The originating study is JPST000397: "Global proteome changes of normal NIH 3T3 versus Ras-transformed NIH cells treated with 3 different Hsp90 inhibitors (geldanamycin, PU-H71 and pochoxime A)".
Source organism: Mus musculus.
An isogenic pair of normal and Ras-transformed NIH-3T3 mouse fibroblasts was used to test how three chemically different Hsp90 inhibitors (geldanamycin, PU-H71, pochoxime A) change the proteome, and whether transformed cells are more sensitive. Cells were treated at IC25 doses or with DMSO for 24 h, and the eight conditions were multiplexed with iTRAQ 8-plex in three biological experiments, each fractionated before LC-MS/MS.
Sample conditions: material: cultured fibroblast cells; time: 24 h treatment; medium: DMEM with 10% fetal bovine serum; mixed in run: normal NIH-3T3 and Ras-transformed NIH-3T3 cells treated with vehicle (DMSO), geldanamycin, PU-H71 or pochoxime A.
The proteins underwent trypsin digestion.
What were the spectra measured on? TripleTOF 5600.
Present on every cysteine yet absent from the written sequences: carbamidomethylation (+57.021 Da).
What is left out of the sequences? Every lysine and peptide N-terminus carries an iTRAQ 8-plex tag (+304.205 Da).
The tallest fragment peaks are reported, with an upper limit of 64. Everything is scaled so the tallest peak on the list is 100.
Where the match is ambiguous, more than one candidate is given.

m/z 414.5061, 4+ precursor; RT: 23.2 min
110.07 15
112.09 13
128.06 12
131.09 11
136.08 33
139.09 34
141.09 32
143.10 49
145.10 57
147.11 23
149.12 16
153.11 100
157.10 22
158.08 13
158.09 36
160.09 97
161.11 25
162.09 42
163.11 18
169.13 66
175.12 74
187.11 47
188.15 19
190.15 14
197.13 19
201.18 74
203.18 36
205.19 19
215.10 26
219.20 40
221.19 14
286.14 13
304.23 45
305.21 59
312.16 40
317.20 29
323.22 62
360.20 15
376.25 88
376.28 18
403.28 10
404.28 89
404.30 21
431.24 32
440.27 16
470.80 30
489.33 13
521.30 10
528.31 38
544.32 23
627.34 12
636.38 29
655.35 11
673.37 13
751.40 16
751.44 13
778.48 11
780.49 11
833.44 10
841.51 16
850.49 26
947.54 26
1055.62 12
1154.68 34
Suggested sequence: VPVDVAYKR
Confidence: 99%
Modified residues: only the fixed ones
Elemental formula: C62[13C]14H127N19[15N]2O19
Share of listed intensity explained: 19%
Bond coverage: 6 of 8
Precursor neutral mass: 1653.995 Da
Residues the ladder does not order: A6-K8
Labelled peaks: y1 +R 175.12, y4 +AYK 841.51, y5^2 +V 470.80, y6 +D 1055.62, y6^2 528.31, y7 +V 1154.68, b1 +V 404.28, y1-NH3 158.09, imm R-NH3 112.09, imm Y 136.08